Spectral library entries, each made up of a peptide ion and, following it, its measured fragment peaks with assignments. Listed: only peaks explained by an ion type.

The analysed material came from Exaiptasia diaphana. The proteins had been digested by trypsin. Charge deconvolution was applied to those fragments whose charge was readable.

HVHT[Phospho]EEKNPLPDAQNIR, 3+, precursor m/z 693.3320
mz: 110.072, int: 26 (imm. H)
mz: 159.077, int: 3 (int DA-CO)
mz: 175.119, int: 8 (y1)
mz: 187.072, int: 3 (int DA)
mz: 209.140, int: 15 (a2)
mz: 237.135, int: 16 (b2)
mz: 284.124, int: 2 (int PDA)
mz: 356.184, int: 3 (b3-H2O)
mz: 519.710, int: 2 (b8-NH3++)
mz: 528.218, int: 3 (b8++)
mz: 576.744, int: 2 (b9++)
mz: 601.342, int: 30 (y5)
mz: 716.370, int: 5 (y6)
mz: 813.423, int: 100 (y7)
mz: 1023.558, int: 24 (y9)
mz: 1137.604, int: 2 (y10)
Reliability: 99%